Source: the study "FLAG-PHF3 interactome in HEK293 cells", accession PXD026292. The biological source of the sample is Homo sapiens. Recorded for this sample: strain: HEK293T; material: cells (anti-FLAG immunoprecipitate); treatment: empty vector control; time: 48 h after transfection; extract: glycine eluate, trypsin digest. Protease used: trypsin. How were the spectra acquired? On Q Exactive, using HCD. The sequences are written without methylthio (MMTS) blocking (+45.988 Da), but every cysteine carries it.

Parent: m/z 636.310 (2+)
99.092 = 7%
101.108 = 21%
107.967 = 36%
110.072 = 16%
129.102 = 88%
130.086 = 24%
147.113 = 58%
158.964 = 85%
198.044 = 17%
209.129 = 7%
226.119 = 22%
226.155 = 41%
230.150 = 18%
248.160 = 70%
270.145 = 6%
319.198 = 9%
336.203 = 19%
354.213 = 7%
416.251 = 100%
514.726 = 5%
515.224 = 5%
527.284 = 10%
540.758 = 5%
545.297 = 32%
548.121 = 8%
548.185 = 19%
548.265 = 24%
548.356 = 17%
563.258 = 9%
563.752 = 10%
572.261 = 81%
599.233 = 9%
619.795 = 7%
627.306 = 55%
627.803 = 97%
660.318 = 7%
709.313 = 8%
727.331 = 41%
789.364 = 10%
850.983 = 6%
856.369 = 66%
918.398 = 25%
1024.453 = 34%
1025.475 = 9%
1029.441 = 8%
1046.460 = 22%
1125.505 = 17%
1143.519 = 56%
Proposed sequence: KPQEEDEPATK, probability 99%
Modifications: none
Calculated mass: 1270.6041 Da
Cleavages seen: 10 of 10
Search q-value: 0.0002
Source protein: Transcription factor E2F7 (E2F7, Q96AV8)
Neutral mass: 1270.605 Da
Fragment annotation:
99.092 = 7% none
101.108 = 21% a(1)
107.967 = 36% none
110.072 = 16% none
129.102 = 88% y(1)-18
130.086 = 24% y(1)-17
147.113 = 58% y(1)
158.964 = 85% none
198.044 = 17% none
209.129 = 7% b(2)-17
226.119 = 22% PQ internal
226.155 = 41% b(2)
230.150 = 18% y(2)-18
248.160 = 70% y(2)
270.145 = 6% PAT internal
319.198 = 9% y(3)
336.203 = 19% b(3)-18
354.213 = 7% b(3)
416.251 = 100% y(4)
514.726 = 5% y(9)-18^2
515.224 = 5% y(9)-17^2
527.284 = 10% y(5)-18
540.758 = 5% none
545.297 = 32% y(5)
548.121 = 8% none
548.185 = 19% none
548.265 = 24% none
548.356 = 17% none
563.258 = 9% b(10)^2
563.752 = 10% y(10)-17^2
572.261 = 81% y(10)^2
599.233 = 9% PQEED internal
619.795 = 7% none
627.306 = 55% p-18^2
627.803 = 97% p-17^2
660.318 = 7% y(6)
709.313 = 8% b(6)-18
727.331 = 41% b(6)
789.364 = 10% y(7)
850.983 = 6% none
856.369 = 66% b(7)
918.398 = 25% y(8)
1024.453 = 34% b(9)
1025.475 = 9% none
1029.441 = 8% y(9)-17
1046.460 = 22% y(9)
1125.505 = 17% b(10)
1143.519 = 56% y(10)